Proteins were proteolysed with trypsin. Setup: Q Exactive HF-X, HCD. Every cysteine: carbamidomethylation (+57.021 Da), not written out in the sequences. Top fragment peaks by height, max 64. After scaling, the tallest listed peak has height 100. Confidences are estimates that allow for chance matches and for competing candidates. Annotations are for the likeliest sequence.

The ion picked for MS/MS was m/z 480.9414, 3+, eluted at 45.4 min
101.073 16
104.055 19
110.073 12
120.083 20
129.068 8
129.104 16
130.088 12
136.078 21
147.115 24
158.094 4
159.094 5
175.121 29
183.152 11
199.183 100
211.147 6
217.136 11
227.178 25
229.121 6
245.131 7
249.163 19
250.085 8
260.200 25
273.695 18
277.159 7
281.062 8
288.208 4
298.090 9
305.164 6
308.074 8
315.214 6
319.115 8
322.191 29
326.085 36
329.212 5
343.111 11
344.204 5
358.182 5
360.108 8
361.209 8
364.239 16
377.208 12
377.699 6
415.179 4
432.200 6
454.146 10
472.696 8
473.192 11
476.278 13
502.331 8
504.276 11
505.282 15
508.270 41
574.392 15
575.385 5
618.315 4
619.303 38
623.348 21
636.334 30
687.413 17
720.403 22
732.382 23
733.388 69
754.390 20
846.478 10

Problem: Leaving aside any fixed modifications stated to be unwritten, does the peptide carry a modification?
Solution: Yes: oxidation on M6.

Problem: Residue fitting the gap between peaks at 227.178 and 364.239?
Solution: The gap amounts to 137.061; the matching residue is histidine (H) at residue mass 137.059.

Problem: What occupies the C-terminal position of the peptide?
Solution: K = lysine.

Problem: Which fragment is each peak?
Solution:
  199.183 a2
  227.178 b2
  147.115 y1
  720.403 y6
  623.348 y5
  120.083 immonium F
  104.055 immonium M
  129.104 y1-H2O
  364.239 b3
  476.278 y4
  377.208 y3
  110.073 immonium H
  130.088 y1-NH3
  361.209 b6(2+)
  358.182 internal PIM[+15.9949]
  344.204 internal PFV

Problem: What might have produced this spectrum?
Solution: LLHPIM[+15.9949]PFVTEK
ID confidence: firm, 99%

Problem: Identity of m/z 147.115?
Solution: Ion y1 is the peak at m/z 147.115: the last residue (K), charge 1+.

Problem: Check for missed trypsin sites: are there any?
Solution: No missed cleavages.

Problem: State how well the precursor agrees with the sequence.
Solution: The deviation from the calculated m/z of 480.9355 is +12.3 ppm.

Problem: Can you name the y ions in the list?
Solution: y1, y3, y4, y5 and y6.